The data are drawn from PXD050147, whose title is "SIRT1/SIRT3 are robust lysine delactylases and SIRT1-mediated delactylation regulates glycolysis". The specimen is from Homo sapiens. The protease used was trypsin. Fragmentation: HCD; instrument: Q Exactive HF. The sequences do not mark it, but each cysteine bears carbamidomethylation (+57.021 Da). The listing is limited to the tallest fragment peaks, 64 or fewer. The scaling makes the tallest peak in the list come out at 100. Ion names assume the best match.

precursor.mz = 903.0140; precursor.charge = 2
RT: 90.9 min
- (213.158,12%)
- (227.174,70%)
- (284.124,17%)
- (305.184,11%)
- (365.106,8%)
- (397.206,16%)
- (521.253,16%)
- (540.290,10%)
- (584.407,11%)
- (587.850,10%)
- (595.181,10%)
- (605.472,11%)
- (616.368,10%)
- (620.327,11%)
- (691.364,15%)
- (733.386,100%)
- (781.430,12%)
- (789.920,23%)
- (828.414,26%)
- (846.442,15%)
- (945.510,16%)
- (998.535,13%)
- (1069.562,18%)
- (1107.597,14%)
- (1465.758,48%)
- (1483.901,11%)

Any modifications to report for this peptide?
Yes, as follows: acetylation on K9.

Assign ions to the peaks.
  733.386 y14^2
  227.174 b2
  1465.758 y14
  828.414 y8
  789.920 y15^2
  1069.562 y10
  284.124 int(PGE)
  397.206 int(LPGE)
  521.253 y5
  691.364 y7
  998.535 y9
  781.430 y15-NH3^2
  620.327 y6
  305.184 y3

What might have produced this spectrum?
LLLPGELAK(ac)HAVSEGTK (0.99)

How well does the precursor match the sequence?
A theoretical m/z of 903.0120 puts the error at +2.2 ppm.

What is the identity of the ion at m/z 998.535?
The peak at m/z 998.535 is the ion y9, which here means the last 9 residues (KHAVSEGTK), charge 1+.

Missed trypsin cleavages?
Zero.